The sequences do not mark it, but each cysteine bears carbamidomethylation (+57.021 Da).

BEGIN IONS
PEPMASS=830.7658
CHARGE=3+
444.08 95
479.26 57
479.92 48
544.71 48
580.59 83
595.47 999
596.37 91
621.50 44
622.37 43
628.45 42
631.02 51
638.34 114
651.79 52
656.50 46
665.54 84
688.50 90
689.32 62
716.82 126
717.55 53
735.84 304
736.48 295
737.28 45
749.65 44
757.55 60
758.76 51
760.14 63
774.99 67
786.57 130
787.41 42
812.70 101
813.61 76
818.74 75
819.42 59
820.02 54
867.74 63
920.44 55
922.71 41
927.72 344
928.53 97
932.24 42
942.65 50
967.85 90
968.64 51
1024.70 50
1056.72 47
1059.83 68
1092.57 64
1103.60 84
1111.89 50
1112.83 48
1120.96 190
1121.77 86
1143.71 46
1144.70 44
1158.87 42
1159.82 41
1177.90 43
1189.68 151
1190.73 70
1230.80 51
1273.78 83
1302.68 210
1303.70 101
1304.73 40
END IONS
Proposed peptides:
  HLGTLGGIHAMATSSNNAEALAVVR	confident
Modifications: none; Monoisotopic mass: 2489.2809 Da; Mass error: -2.1 ppm; Bond coverage: 11 of 24; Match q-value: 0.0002; Source protein: Uncharacterized protein (CHLRE_06g278203v5, A0A2K3DP46); Taxon: Chlamydomonas reinhardtii; Measured neutral mass: 2489.276 Da
Ions assigned:
- 628.45: y6
- 757.55: y7
- 942.65: y9
- 1056.72: y10
- 1143.71: y11
- 1230.80: y12
- 927.72: y18²⁺
- 638.34: y19³⁺
- 1120.96: y23²⁺
- 580.59: b12²⁺
- 631.02: b13²⁺
- 774.99: b16²⁺
- 967.85: b20²⁺
- 665.54: b14-H2O²⁺

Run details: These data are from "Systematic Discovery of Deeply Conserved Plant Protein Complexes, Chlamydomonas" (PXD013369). organism=Chlamydomonas reinhardtii. Sample details: run type: fraction series; strain: UTEX 2337 (cell wall-less); material: whole cells; extract: nuclear extract (CelLytic PN kit); method: size exclusion fractionation (BioSep-SEC-s4000), Orbitrap Fusion; fraction: 27. Protease for the digest: trypsin. Fragment m/z values are accurate only to about 0.5.